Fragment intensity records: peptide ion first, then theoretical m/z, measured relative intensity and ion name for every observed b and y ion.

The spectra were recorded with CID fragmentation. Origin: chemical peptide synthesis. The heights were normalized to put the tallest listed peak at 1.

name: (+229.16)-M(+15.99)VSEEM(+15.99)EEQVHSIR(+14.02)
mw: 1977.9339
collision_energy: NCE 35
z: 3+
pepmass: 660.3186
mass_to_charge: [189.1346,263.6584,302.2187,313.1927,377.2056,389.2507,441.7432,476.2740,506.2645,526.3096,563.3060,579.7822,625.3780,644.3035,692.3486,708.8248,752.3408,753.4366,795.8525,801.8751,821.3912,839.3685,882.4792,895.9105,968.4266,1011.5218,1097.4692,1226.5118,1354.5704,1453.6388]
height: [0.03,0.14,0.11,0.05,0.09,0.40,0.10,0.19,0.10,1.00,0.14,0.19,0.46,0.13,0.27,0.03,0.04,0.39,0.30,0.03,0.39,0.13,0.22,0.07,0.19,0.15,0.12,0.09,0.03,0.05]
annotation: ["y1","y4++","y2","y5++","b1","y3","y7++","b2","y8++","y4","b3","y9++","y5","y10++","b4","y11++","y12++","y6","b11++","y13++","b5","b12++","y7","b13++","b6","y8","b7","b8","b9","b10"]

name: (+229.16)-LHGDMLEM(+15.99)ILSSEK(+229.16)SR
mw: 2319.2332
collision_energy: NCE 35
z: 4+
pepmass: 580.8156
mass_to_charge: [240.6602,269.1710,310.2081,326.6844,343.2543,374.7294,383.5661,392.2047,418.2454,432.5779,448.7467,461.7614,475.5921,480.3132,513.2680,518.3034,537.3347,556.9669,574.8455,586.7857,595.3092,614.3164,619.4089,643.3278,648.3632,652.3616,660.0027,687.0371,699.8698,712.8845,716.0478,743.3858,748.4515,769.4265,783.4021,786.9018,834.9467,835.4835,851.4231,892.4602,896.4861,920.9709,922.5155,1025.5287]
height: [0.08,0.04,0.02,0.74,0.08,0.05,0.04,0.40,0.11,0.02,0.20,0.27,0.05,0.12,0.24,0.61,0.08,0.08,0.11,0.22,0.04,0.04,0.04,0.16,0.70,0.16,0.06,0.04,0.05,1.00,0.05,0.08,0.02,0.31,0.20,0.01,0.11,0.11,0.02,0.05,0.09,0.05,0.04,0.02]
annotation: ["b2++","b3++","y3++","b4++","b1","y4++","y8+++","b5++","y5++","y9+++","b6++","y6++","y10+++","b2","b7++","y7++","b3","y12+++","y8++","b8++","y13+++","y14+++","y3","b9++","y9++","b4","y15+++","b14+++","b10++","y10++","b15+++","b11++","y4","y11++","b5","b12++","y12++","y5","b13++","y13++","b6","y14++","y6","b7"]

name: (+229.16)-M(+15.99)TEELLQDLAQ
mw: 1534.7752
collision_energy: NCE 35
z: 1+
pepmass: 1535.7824
mass_to_charge: [607.2959,736.3385,849.4225,962.5066,1090.5652,1205.5922,1318.6761,1389.7133]
height: [0.03,0.08,0.16,0.25,0.25,0.64,0.64,1.00]
annotation: ["b3","b4","b5","b6","b7","b8","b9","b10"]

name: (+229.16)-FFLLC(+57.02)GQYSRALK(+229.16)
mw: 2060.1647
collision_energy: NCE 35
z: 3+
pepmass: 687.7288
mass_to_charge: [376.2757,377.2386,402.2687,489.3598,524.3070,547.8296,560.3969,576.3403,637.3911,656.3557,712.8977,716.4980,750.4752,751.3948,769.4398,786.9133,803.5300,842.9739,910.5058,966.5934,967.5273,1094.6520,1095.5858,1151.6735,1258.6492,1311.7041,1345.6812,1424.7881]
height: [0.25,0.24,0.04,0.26,0.19,0.02,0.35,0.18,0.38,0.36,0.30,0.01,0.33,0.39,0.35,0.26,0.03,1.00,0.18,0.06,0.08,0.01,0.12,0.01,0.03,0.04,0.03,0.01]
annotation: ["y1","b1","y5++","y2","b2","y7++","y3","y8++","b3","y9++","y10++","y4","b4","b10++","y11++","b11++","y5","y12++","b5","y6","b6","y7","b7","y8","b8","y9","b9","y10"]

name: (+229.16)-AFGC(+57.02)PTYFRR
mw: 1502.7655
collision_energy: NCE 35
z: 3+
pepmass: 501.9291
mass_to_charge: [175.1190,301.2073,321.1795,331.2201,371.7034,420.2298,448.2757,478.2885,505.2972,528.7558,602.2900,641.3518,665.3278,742.3995,839.4523,863.4283]
height: [0.14,0.05,0.05,0.03,0.01,0.25,0.20,0.14,0.08,0.05,0.21,0.10,1.00,0.03,0.04,0.03]
annotation: ["y1","b1","y4++","y2","y5++","y6++","b2","y3","b3","y8++","y9++","y4","b4","y5","y6","b6"]

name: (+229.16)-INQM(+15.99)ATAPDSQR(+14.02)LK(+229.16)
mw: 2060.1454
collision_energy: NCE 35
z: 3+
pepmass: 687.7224
mass_to_charge: [330.2419,343.2543,376.2757,394.2712,437.7872,457.2972,489.3598,495.3007,543.8271,579.3456,585.3558,629.8694,659.4766,665.3880,732.3912,738.9057,786.9037,787.5352,802.9350,803.4283,843.4457,859.9565,874.5671,904.4760,975.5131,1086.6469,1157.6840,1187.5928]
height: [0.01,0.09,0.11,0.02,1.00,0.04,0.13,0.01,0.16,0.06,0.07,0.03,0.01,0.15,0.03,0.02,0.02,0.03,0.02,0.04,0.04,0.18,0.03,0.03,0.09,0.07,0.02,0.19]
annotation: ["y3++","b1","y1","y4++","y5++","b2","y2","y6++","y7++","y8++","b3","y9++","y3","y10++","b4","y11++","b12++","y4","y12++","b5","b13++","y13++","y5","b6","b7","y7","y8","b9"]

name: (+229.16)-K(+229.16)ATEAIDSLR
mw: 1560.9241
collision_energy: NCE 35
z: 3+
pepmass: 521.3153
mass_to_charge: [175.1190,294.2177,329.7362,375.2350,380.2601,444.7814,480.2999,490.2620,536.8420,587.4281,594.3555,603.3461,637.8715,674.3832,694.4135,803.4258,904.4734,975.5106]
height: [0.06,0.03,0.02,0.35,0.04,0.16,0.10,0.03,0.08,0.01,1.00,0.03,0.23,0.05,0.06,0.03,0.01,0.01]
annotation: ["y1","b1++","b2++","y3","b3++","b4++","b5++","y4","b6++","b1","b7++","y5","b8++","y6","b9++","y7","y8","y9"]

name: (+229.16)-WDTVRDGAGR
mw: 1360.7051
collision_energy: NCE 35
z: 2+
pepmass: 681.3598
mass_to_charge: [303.1775,360.1990,416.2495,444.2505,473.7387,475.2259,501.7639,530.2747,531.2765,565.7932,594.3040,631.3270,632.3242,730.3954,731.3926,831.4431,887.4937,946.4701,1002.5206,1059.5421,1130.5792,1187.6007]
height: [0.01,0.86,0.21,0.03,0.04,0.14,0.11,0.05,0.77,0.03,0.39,0.05,0.15,0.05,0.05,0.32,0.14,0.08,1.00,0.03,0.03,0.15]
annotation: ["y3","y4","b1","b5++","y9++","y5","b6++","b7++","b2","b8++","b9++","y6","b3","y7","b4","y8","b5","y9","b6","b7","b8","b9"]

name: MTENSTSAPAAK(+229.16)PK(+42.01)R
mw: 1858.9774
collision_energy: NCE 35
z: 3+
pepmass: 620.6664
mass_to_charge: [233.0954,345.2245,362.1380,400.2712,435.7898,442.2773,471.3083,476.1810,519.8347,555.3533,563.2130,598.8693,649.3931,664.2607,692.9091,709.8610,749.9306,751.2927,758.3874,799.5352,814.4519,822.3298,843.4401,864.9757,870.5723]
height: [0.06,0.04,0.04,0.05,0.08,0.27,0.03,0.07,1.00,0.40,0.10,0.83,0.69,0.02,0.50,0.14,0.59,0.21,0.02,0.02,0.77,0.05,0.11,0.23,0.09]
annotation: ["b2","y2","b3","y4++","y5++","y3","y6++","b4","y7++","y8++","b5","y9++","y10++","b6","y11++","b12++","y12++","b7","b13++","y4","y13++","b8","b14++","y14++","y5"]

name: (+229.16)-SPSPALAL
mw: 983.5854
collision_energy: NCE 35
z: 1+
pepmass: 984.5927
mass_to_charge: [317.2022,484.3130,501.2870,571.3450,668.3978,669.3769,782.4610,853.4981]
height: [0.08,0.14,0.23,0.01,0.28,0.39,0.80,1.00]
annotation: ["b1","y5","b3","y6","y7","b5","b6","b7"]

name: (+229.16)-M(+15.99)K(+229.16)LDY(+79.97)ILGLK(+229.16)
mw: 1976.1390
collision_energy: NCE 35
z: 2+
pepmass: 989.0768
mass_to_charge: [376.2757,377.2056,489.3598,546.3813,659.4653,659.8478,716.3898,734.4635,744.9005,772.5494,800.9776,847.5475,962.5745,1015.5790,1130.6060,1205.6041,1243.6901,1318.6882,1431.7723,1488.7937,1600.9480,1601.8778]
height: [0.84,0.13,0.26,0.56,0.24,0.07,0.25,0.11,0.01,0.15,0.31,0.25,0.98,1.00,0.27,0.04,0.27,0.08,0.32,0.13,0.19,0.46]
annotation: ["y1","b1","y2","y3","y4","b6++","b7++","b2","b8++","y5","y9++","b3","b4","y6","y7","b5","y8","b6","b7","b8","y9","b9"]